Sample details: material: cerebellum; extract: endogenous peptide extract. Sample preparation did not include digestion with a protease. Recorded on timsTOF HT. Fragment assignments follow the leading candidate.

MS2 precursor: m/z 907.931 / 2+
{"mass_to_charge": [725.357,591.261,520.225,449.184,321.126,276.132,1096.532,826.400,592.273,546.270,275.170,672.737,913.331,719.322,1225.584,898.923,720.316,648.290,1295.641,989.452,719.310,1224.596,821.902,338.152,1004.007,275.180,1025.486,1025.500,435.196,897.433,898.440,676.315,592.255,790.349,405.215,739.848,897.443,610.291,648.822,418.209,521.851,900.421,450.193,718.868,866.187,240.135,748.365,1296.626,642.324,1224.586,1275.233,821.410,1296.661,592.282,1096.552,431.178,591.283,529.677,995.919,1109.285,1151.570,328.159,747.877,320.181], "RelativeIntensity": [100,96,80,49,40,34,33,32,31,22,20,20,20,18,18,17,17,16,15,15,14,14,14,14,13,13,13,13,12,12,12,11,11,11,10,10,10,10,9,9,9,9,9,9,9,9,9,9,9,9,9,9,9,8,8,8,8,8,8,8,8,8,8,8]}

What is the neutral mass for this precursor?
1813.847 Da, calculated as (m/z − 1.00728) × 2.

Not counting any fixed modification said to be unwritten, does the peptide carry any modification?
Yes, list acetylation on the N-terminus.

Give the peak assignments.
{"275.170": "y3+", "725.357": "y7+", "826.400": "y8+", "897.443": "y9+", "1025.500": "y10+", "1096.532": "y11+", "1224.596": "y13+", "1295.641": "y14+", "747.877": "y16++", "821.410": "y17++", "321.126": "b2+", "449.184": "b3+", "520.225": "b4+", "591.261": "b5+", "648.290": "b6+", "719.322": "b7+", "790.349": "b8+", "989.452": "b10+", "610.291": "y6-H2O+", "431.178": "b3-H2O+", "900.421": "b9-H2O+", "898.923": "precursor-H2O++", "276.132": "internal FQ", "328.159": "internal QAAG", "418.209": "internal FQAA"}

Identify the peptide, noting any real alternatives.
#1 [+42.0106]-MFQAAGAAQATPSHEAKG, 99%

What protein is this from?
LIM domain-containing protein 2 (Limd2, Q8BGB5), residues 1 to 18.

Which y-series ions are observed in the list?
y3, y7, y8, y9, y10, y11, y13, y14, y16 and y17.

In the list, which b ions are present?
b2, b3, b4, b5, b6, b7, b8 and b10.

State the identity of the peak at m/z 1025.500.
The peak at m/z 1025.500 is assigned to y10+, which represents the last 10 residues (QATPSHEAKG), charge 1+.